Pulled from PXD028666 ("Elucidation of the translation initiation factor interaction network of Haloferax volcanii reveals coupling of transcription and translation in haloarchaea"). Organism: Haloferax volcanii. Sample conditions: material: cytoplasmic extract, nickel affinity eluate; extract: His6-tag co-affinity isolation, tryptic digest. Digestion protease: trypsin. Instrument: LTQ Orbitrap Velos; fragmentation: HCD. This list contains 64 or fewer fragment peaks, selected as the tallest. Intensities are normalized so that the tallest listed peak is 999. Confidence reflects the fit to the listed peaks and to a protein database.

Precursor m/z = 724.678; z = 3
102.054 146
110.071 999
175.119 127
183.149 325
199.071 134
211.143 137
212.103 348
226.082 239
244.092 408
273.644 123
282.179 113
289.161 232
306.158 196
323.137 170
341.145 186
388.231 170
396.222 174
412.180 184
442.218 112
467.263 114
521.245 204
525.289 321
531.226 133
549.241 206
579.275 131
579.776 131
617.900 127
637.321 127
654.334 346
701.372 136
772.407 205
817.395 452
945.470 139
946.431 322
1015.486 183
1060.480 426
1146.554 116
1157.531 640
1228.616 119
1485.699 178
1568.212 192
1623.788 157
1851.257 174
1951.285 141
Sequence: ENPAHPLANAPNEYEHVNR (very strong, 99%)
Calculated mass: 2171.0144 Da; Intensity explained: 80%; Observed mass: 2171.012 Da; Order taken from the database: E1-N2, P6-A10
What each peak is: 175.119 (y1); 289.161 (y2); 388.231 (y3); 525.289 (y4); 654.334 (y5); 817.395 (y6); 946.431 (y7); 1060.480 (y8); 1157.531 (y9); 579.275 (y9 2+); 1623.788 (y14); 244.092 (b2); 341.145 (b3); 412.180 (b4); 549.241 (b5); 1015.486 (b10); 226.082 (b2-H2O); 323.137 (b3-H2O); 531.226 (b5-H2O); 102.054 (a1); 521.245 (a5); 183.149 (PL-CO internal); 211.143 (PL internal); 212.103 (NP internal); 282.179 (PLA internal); 306.158 (PAH internal); 396.222 (PLAN internal); 467.263 (PLANA internal); 110.071 (imm. H); 579.776 (y9 2+ isotope)